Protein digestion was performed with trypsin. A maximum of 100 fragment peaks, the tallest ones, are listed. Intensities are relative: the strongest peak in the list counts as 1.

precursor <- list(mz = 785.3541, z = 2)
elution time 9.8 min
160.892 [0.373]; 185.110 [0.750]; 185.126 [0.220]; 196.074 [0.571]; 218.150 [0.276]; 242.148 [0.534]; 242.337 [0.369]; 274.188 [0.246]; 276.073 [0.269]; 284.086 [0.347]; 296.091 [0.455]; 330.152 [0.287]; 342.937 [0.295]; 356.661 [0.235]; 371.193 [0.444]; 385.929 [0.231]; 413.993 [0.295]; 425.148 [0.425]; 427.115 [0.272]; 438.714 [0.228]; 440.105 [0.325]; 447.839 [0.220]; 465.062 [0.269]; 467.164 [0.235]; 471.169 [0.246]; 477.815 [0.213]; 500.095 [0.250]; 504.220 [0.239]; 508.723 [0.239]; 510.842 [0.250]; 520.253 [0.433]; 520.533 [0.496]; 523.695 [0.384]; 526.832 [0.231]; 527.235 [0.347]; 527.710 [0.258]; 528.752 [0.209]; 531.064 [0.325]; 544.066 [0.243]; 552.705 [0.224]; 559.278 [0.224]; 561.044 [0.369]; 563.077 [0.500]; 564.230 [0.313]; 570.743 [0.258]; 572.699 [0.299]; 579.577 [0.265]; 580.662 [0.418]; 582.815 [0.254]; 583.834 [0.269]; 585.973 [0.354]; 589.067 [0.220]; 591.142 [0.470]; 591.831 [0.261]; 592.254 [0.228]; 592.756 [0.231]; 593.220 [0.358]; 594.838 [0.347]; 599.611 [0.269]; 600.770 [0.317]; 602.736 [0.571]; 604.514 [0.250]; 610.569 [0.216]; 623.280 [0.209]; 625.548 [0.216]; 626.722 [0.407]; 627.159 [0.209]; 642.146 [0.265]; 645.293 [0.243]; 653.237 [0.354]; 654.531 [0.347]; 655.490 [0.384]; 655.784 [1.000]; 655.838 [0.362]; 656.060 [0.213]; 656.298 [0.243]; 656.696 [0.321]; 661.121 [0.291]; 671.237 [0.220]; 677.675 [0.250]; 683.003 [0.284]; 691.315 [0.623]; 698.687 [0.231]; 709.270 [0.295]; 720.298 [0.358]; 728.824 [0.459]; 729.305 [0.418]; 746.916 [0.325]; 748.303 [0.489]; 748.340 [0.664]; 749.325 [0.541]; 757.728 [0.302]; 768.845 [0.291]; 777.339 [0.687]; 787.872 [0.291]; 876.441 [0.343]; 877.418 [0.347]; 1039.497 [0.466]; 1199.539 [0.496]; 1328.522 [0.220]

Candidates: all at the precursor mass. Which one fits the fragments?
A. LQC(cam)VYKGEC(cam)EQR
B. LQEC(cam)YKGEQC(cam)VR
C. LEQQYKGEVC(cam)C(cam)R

B, LQEC(cam)YKGEQC(cam)VR.

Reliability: 99%
Labelled peaks: 274.188 is y2 | 691.315 is y5 | 748.340 is y6 | 876.441 is y7 | 438.714 is y7(2+) | 1039.497 is y8 | 520.253 is y8(2+) | 1199.539 is y9 | 728.824 is y11(2+) | 242.148 is b2 | 371.193 is b3 | 655.784 is y10-H2O(2+) | 720.298 is y11-NH3(2+)